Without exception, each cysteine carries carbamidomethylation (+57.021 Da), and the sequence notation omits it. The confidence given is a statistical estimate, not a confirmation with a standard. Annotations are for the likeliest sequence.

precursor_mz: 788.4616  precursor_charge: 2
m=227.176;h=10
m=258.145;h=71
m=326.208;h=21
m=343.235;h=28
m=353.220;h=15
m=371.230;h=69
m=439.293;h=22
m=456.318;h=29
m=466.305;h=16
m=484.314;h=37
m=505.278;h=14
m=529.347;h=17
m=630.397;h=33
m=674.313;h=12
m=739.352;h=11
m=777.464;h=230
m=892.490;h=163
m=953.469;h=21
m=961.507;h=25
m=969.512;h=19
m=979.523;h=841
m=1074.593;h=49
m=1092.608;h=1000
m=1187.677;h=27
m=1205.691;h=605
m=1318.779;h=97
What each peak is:
- y4, 529.347
- y5, 630.397
- y6, 777.464
- y7, 892.490
- y8, 979.523
- y9, 1092.608
- y10, 1205.691
- y11, 1318.779
- b3, 258.145
- b4, 371.230
- b5, 484.314
- y8-H2O, 961.507
- y9-H2O, 1074.593
- y10-H2O, 1187.677
- b4-H2O, 353.220
- b5-H2O, 466.305
- a4, 343.235
- a5, 456.318
- int LL, 227.176
Leading candidate: SGLLLLSDFTQILR
Confidence: 0.99
Also possible: none close
Modified residues: none | Formula: C72H122N18O21 | Theoretical neutral mass: 1574.9032 Da | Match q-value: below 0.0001 | Neutral mass: 1574.909 Da | Order not fixed by the main ion series: S1-L3, Q11-R14

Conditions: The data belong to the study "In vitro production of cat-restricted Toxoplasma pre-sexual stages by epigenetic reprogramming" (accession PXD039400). Organisms in this study: Homo sapiens and Toxoplasma gondii RH. Experimental condition: strain: RH AP2XII-1 mAID / AP2XI-2 mAID; material: infected human foreskin fibroblast cells; genotype: AP2XII-1 and AP2XI-2 conditional double knockdown (auxin-inducible degron); treatment: indole-3-acetic acid (AP2 depletion); time: 48 h; medium: DMEM with 10% fetal bovine serum. Protein digestion was performed with trypsin. Acquired on Q Exactive HF.